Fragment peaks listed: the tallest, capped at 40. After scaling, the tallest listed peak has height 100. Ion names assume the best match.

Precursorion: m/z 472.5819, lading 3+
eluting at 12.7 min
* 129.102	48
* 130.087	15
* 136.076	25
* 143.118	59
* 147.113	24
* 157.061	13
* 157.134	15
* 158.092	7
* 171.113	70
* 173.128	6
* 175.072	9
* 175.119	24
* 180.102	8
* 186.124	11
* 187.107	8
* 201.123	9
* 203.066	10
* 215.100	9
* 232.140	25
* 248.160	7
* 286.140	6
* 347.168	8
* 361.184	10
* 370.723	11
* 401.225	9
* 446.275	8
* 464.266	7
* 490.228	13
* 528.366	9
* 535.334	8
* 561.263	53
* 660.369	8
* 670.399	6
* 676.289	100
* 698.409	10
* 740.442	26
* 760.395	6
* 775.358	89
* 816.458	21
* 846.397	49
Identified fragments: y1+ 175.119, y4+ 528.366, y6+ 740.442, y6++ 370.723, b2+ 203.066, b6+ 676.289, y1-NH3+ 158.092, a2+ 175.072
Top hit: SDNVLM(ox)PDKKPR, 0.90
PTMs: oxidation on M6 | Formula: C59H102N18O20S | Monoisotopic mass: 1414.7238 Da | Mass error: +0.0 ppm | Matched intensity: 23% | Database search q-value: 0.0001 | Order not fixed by the main ion series: S1-D2, N3-M6, P7-D8, K9-P11
Likely also present: VAVDAEEGR, 2+, precursor 473.24. Ions: b2+ 171.113, y2+ 232.140, y3+ 361.184, y4+ 490.228, y5+ 561.263, y7+ 775.358, y8+ 846.397

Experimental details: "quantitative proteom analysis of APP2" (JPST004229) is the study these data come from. The origin of the sample is Arabidopsis thaliana. For digestion, trypsin was used. The instrument was Orbitrap Exploris 480, and the fragmentation method was HCD.